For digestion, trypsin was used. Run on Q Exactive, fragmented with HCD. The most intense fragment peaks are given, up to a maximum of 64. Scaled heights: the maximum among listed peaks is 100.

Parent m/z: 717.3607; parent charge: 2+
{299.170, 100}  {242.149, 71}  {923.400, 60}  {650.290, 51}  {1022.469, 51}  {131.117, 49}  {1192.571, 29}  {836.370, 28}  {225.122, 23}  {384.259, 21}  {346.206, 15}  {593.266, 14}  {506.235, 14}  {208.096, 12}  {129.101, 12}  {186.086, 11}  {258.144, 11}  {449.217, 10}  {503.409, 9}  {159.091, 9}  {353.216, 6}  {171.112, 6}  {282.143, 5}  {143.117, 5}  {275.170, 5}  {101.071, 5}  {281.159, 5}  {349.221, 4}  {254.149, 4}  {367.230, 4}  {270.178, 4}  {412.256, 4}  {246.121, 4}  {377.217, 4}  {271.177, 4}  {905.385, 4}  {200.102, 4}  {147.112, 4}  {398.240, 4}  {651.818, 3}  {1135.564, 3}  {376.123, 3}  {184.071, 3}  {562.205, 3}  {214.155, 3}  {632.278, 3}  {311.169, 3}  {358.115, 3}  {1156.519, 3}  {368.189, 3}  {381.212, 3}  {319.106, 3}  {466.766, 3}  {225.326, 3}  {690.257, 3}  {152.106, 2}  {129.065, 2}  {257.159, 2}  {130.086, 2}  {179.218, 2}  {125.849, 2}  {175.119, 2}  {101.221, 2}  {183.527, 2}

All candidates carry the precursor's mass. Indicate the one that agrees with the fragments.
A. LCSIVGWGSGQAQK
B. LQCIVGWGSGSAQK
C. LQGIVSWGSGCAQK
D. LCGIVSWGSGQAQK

Candidate C, LQGIVSWGSGCAQK.

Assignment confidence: 99%
Explained peaks: 101.071 imm(Q); 129.101 y1-H2O+; 130.086 y1-NH3+; 143.117 GI-CO internal; 147.112 y1+; 159.091 imm(W); 171.112 GI internal; 186.086 QG internal; 200.102 AQ internal; 214.155 a2+; 225.122 b2-NH3+; 242.149 b2+; 257.159 y2-H2O+; 258.144 y2-NH3+; 270.178 GIV internal; 271.177 a3+; 275.170 y2+; 281.159 b3-H2O+; 282.143 b3-NH3+; 299.170 b3+; 319.106 SGCA internal; 346.206 y3+; 384.259 a4+; 398.240 QGIV internal; 412.256 b4+; 449.217 y4+; 506.235 y5+; 593.266 y6+; 632.278 y7-H2O+; 650.290 y7+; 651.818 y13-H2O++; 836.370 y8+; 905.385 y9-H2O+; 923.400 y9+; 1022.469 y10+; 1192.571 y12+